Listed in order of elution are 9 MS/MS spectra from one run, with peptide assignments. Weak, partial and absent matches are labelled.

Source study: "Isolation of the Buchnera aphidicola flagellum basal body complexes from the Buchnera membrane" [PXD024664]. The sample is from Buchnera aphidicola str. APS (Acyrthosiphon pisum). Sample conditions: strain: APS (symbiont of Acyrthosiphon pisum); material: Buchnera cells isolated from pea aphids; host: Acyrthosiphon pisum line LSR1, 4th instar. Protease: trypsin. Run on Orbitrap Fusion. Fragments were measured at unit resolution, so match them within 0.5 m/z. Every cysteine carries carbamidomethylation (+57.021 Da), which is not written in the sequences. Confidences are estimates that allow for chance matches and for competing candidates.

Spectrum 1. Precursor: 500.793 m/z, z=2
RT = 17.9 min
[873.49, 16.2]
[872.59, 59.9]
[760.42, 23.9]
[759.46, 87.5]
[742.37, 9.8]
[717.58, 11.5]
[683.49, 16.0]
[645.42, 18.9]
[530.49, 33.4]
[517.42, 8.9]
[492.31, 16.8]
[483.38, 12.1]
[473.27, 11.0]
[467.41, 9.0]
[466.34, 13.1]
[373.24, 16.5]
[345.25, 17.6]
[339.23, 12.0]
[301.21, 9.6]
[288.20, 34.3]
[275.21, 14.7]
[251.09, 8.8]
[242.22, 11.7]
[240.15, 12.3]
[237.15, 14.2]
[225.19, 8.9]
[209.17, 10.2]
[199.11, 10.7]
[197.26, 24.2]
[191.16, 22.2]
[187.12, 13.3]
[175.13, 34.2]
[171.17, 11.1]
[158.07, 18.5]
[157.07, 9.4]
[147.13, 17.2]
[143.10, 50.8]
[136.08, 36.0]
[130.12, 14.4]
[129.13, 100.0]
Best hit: KINDIELR (very high, 99%)
Monoisotopic mass: 999.5713 Da
Matched intensity: 40%
Residues the ladder does not order: I5-E6
Ions assigned: 157.07 [y1-H2O]; 175.13 [y1]; 225.19 [b2-NH3]; 242.22 [b2]; 288.20 [y2]; 339.23 [b3-NH3]; 530.49 [y4]; 645.42 [y5]; 759.46 [y6]; 760.42 [y6 iso1]; 872.59 [y7]; 873.49 [y7 iso1]

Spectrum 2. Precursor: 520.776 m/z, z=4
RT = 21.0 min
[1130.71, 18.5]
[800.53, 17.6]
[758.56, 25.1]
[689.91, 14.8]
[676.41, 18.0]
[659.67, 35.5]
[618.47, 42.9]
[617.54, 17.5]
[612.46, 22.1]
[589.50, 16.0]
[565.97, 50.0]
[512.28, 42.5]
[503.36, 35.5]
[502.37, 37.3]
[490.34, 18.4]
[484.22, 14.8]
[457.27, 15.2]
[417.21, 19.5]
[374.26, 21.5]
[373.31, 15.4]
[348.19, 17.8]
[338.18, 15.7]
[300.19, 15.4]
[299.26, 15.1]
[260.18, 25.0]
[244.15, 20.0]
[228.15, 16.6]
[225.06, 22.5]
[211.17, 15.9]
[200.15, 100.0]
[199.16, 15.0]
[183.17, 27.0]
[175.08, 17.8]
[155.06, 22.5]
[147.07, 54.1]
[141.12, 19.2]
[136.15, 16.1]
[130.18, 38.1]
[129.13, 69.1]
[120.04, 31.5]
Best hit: NISHLHTFPSNSKDELIK (very high, 99%)
Monoisotopic mass: 2079.0749 Da
Matched intensity: 53%
Residues the ladder does not order: N1-I2, H4-L5, T7-F8, P9-K13
Ions assigned: 120.04 [imm(F)]; 129.13 [y1-H2O]; 147.07 [y1]; 200.15 [a2]; 211.17 [b2-NH3]; 228.15 [b2]; 260.18 [y2]; 373.31 [y3]; 417.21 [b11³⁺ or y7²⁺]; 502.37 [y4]; 565.97 [y10²⁺]; 589.50 [y15³⁺]; 617.54 [y5]; 618.47 [y16³⁺]; 689.91 [y12²⁺]; 758.56 [y13²⁺]; 1130.71 [y10]

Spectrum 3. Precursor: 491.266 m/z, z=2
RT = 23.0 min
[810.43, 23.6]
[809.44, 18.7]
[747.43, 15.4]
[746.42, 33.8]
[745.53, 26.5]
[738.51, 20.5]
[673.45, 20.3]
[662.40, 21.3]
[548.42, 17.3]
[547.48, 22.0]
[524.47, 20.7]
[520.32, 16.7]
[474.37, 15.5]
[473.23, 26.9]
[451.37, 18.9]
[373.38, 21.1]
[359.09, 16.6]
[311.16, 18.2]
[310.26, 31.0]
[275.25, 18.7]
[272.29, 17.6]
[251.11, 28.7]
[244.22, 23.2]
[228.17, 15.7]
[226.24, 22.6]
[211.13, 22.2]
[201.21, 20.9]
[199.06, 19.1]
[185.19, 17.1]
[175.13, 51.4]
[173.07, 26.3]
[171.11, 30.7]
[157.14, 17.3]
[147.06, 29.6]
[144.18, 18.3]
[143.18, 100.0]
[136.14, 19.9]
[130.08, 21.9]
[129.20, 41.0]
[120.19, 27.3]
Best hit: NETILTYK (high, 90%)
Monoisotopic mass: 980.5179 Da
Matched intensity: 21%
Residues the ladder does not order: N1-E2, T3-I4, L5-T6
Ions assigned: 129.20 [y1-H2O]; 136.14 [imm(Y)]; 147.06 [y1]; 226.24 [b2-H2O]; 244.22 [b2]; 310.26 [y2]; 524.47 [y4]; 738.51 [y6]

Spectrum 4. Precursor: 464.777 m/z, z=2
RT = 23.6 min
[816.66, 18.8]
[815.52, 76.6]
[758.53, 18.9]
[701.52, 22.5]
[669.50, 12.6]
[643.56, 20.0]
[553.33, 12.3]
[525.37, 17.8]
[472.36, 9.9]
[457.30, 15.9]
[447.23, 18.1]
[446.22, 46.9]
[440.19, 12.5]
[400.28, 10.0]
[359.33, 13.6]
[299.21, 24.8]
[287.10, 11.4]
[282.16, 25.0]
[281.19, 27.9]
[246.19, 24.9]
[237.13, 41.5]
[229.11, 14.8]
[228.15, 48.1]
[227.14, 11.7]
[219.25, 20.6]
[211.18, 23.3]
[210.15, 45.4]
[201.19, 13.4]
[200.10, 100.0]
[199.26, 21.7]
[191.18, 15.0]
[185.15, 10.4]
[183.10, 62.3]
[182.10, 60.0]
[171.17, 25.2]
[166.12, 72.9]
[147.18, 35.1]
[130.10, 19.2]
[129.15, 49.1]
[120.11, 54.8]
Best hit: NNDILIVK (very high, 98%)
Monoisotopic mass: 927.5389 Da
Matched intensity: 22%
Residues the ladder does not order: N1-I4
Ions assigned: 129.15 [y1-H2O]; 147.18 [y1]; 228.15 [y2-H2O]; 237.13 [y4²⁺]; 246.19 [y2]; 359.33 [y3]; 440.19 [b4-NH3]; 457.30 [b4]; 472.36 [y4]; 553.33 [b5-NH3]

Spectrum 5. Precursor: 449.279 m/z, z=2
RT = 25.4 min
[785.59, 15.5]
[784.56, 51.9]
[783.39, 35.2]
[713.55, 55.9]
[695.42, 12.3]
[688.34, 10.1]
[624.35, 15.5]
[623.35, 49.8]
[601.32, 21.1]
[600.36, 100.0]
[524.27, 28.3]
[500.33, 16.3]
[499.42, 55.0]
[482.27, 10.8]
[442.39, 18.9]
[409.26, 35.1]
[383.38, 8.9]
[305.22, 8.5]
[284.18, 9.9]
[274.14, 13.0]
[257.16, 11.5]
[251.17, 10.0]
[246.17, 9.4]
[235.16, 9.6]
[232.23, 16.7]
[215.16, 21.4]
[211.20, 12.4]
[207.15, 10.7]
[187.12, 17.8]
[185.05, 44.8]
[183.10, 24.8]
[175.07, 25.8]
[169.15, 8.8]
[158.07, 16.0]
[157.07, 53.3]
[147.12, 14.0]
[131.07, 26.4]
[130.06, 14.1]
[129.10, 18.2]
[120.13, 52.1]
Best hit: IAITGPIGR (very high, 99%)
Monoisotopic mass: 896.5444 Da
Matched intensity: 46%
Residues the ladder does not order: P6-I7
Ions assigned: 157.07 [a2 or y1-H2O]; 175.07 [y1]; 215.16 [y2-NH3]; 232.23 [y2]; 442.39 [y4]; 499.42 [y5]; 500.33 [y5 iso1]; 600.36 [y6]; 601.32 [y6 iso1]; 713.55 [y7]; 784.56 [y8]; 785.59 [y8 iso1]

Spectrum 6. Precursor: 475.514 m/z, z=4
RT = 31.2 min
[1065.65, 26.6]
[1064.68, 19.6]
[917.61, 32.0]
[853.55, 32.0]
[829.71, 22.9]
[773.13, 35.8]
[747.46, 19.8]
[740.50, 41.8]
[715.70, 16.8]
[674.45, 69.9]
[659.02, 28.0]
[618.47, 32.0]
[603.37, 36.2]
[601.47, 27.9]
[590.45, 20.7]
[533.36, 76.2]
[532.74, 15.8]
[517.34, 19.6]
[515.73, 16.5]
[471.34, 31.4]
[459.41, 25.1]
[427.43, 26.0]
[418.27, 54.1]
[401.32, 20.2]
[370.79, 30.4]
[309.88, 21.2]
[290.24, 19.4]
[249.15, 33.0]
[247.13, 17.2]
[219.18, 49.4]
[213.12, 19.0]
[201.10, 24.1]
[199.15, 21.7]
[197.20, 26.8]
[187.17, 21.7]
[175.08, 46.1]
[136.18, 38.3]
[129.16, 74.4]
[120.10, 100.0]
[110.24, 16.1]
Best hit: KILDIDHFGLETVKDR (very high, 99%)
Monoisotopic mass: 1898.0262 Da
Matched intensity: 48%
Residues the ladder does not order: K1-I2, D6-H7, G9-L10
Ions assigned: 110.24 [imm(H)]; 120.10 [imm(F)]; 175.08 [y1]; 290.24 [y2]; 309.88 [y5²⁺]; 401.32 [y3-NH3 or y10³⁺]; 418.27 [y3]; 459.41 [y8²⁺]; 471.34 [precursor-H2O⁴⁺]; 515.73 [y13³⁺]; 517.34 [y4]; 532.74 [y9²⁺]; 601.47 [y10²⁺ or y5-NH3]; 618.47 [y5]; 659.02 [y11²⁺]; 715.70 [y12²⁺]; 747.46 [y6]; 773.13 [y13²⁺]; 829.71 [y14²⁺]; 917.61 [y8]; 1064.68 [y9]

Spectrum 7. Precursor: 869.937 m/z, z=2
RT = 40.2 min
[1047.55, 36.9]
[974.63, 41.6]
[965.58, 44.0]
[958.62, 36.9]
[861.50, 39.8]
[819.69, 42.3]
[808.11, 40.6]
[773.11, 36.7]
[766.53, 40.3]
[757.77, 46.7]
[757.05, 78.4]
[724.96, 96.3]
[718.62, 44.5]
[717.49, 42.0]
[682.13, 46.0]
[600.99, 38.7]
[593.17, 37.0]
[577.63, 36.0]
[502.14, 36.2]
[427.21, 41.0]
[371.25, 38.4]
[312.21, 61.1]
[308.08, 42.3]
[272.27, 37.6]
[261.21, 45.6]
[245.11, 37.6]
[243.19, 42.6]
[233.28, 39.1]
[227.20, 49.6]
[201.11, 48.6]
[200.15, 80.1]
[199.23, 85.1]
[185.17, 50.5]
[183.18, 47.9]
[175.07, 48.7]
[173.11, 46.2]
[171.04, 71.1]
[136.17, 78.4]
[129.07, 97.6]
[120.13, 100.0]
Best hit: ILPMM[+15.9949]YLALSYDHR (low, 50%) or ILPM[+15.9949]MYLALSYDHR (low, 40%)
These differ only in where the modification sits.
Ions assigned (first sequence): 136.17 [imm(Y)]; 175.07 [y1]; 199.23 [a2]; 227.20 [b2]; 312.21 [y2]; 427.21 [y3]; 757.05 [y12²⁺]; 974.63 [y8]

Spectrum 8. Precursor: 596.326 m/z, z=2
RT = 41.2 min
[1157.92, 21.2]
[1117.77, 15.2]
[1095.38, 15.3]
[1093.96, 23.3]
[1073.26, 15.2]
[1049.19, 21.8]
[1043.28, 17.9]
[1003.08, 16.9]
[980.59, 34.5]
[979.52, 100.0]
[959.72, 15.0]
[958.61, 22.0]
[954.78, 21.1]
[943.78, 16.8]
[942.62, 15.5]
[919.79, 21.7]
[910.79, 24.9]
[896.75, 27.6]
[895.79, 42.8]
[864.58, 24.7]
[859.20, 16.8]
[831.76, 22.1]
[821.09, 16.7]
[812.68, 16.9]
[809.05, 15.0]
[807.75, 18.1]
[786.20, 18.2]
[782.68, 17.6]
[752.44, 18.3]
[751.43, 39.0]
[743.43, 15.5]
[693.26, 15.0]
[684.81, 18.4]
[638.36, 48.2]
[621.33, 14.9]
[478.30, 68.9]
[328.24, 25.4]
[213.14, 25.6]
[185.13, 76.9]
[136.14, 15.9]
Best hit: VIDLICPFSK (very high, 99%)
Monoisotopic mass: 1190.6369 Da
Matched intensity: 50%
Residues the ladder does not order: V1-I2, P7-F8, S9-K10
Ions assigned: 185.13 [a2]; 213.14 [b2]; 328.24 [b3]; 478.30 [y4]; 621.33 [y5-NH3]; 638.36 [y5]; 751.43 [y6]; 752.44 [y6 iso1]; 864.58 [y7]; 958.61 [b8]; 959.72 [b8 iso1]; 979.52 [y8]; 980.59 [y8 iso1]

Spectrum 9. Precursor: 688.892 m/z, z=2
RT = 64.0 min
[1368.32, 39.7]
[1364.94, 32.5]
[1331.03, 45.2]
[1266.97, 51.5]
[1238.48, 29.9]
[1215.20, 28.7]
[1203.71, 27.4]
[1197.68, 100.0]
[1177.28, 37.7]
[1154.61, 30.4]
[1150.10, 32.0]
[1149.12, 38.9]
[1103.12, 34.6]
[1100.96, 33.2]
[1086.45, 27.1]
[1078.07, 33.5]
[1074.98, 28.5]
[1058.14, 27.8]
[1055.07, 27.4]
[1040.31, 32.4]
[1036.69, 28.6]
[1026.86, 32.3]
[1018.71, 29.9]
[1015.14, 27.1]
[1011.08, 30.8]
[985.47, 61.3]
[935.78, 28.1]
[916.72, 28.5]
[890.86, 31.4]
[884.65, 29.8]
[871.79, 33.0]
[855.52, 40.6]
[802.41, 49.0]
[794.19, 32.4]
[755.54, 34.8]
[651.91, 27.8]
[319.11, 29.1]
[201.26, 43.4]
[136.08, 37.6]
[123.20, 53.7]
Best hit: DLYTELLQLLR (high, 90%)
Monoisotopic mass: 1375.7711 Da
Matched intensity: 14%
Residues the ladder does not order: D1-Y3, L6-R11
Ions assigned: 136.08 [imm(Y)]; 201.26 [a2]; 755.54 [y6]; 884.65 [y7]; 985.47 [y8]